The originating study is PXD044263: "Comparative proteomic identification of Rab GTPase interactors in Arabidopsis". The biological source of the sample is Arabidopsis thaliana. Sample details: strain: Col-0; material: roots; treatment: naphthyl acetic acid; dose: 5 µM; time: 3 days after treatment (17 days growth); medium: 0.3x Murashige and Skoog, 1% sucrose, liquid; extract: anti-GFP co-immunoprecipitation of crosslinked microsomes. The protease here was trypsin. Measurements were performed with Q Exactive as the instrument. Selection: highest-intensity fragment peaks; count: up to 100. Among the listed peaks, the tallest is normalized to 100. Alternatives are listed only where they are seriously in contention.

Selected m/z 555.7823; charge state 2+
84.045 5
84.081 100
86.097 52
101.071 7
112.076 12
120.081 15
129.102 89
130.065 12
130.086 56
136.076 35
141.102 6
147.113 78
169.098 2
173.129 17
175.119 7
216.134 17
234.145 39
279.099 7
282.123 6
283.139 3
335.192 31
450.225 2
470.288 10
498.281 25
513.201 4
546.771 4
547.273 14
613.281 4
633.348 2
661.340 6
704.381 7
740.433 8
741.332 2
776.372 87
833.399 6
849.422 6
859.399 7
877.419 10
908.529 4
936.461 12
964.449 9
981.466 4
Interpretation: [Acetyl]-RWIYDTSK
Confidence: moderate, 80%
Other candidates: nothing close
Fragment assignments: 84.081 (immonium K-17), 129.102 (y1-18), 776.372 (b5), 147.113 (y1), 130.086 (y1-17), 86.097 (immonium L/I), 234.145 (y2), 136.076 (immonium Y), 335.192 (y3), 498.281 (b3), 216.134 (y2-18), 547.273 (p-17^2+), 936.461 (a7), 877.419 (b6), 470.288 (a3), 964.449 (b7), 279.099 (int. YD), 661.340 (b4), 849.422 (a6), 613.281 (y5), 546.771 (p-18^2+), 633.348 (a4)